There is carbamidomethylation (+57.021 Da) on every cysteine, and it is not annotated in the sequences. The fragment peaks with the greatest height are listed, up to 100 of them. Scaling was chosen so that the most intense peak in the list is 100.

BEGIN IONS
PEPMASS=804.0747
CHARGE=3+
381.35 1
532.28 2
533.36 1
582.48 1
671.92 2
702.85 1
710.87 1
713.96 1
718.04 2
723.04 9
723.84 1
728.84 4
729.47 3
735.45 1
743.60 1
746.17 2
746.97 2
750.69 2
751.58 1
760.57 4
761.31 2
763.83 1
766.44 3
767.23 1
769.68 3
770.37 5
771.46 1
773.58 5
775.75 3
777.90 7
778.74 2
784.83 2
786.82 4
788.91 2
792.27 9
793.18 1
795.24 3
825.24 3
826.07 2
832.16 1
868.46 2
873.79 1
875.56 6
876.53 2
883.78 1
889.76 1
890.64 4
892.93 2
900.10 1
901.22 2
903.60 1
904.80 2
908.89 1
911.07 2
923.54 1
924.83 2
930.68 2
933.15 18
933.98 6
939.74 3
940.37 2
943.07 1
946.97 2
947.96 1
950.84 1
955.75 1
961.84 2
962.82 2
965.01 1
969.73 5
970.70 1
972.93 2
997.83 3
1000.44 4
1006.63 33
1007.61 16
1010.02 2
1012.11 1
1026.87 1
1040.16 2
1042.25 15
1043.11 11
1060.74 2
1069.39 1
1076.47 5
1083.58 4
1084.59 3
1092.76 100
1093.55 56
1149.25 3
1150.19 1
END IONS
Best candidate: LITAFDTVEDFWALYNHVQK, firm
Molecular formula: C114H164N26O32 | Calculated monoisotopic mass: 2409.2005 Da | Precursor mass error: +0.7 ppm | Intensity explained: 42% | Cleavages seen: 6 of 19
Peak assignments:
y18 2+	1092.76
y16 2+	1006.63
y15 2+	933.15
y17 2+	1042.25
y18-H2O 3+ or y18-NH3 3+	723.04
y14 2+	875.56
y6-H2O	770.37
y19 2+	1149.25
y6-H2O M+1	771.46

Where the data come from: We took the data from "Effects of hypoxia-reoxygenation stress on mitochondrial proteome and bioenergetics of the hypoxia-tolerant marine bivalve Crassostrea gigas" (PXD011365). Organism(s): Magallana gigas. Sample details: material: gill mitochondria; extract: phosphoprotein-enriched mitochondrial proteins. The digestion used trypsin. Fragment m/z values are accurate only to about 0.5.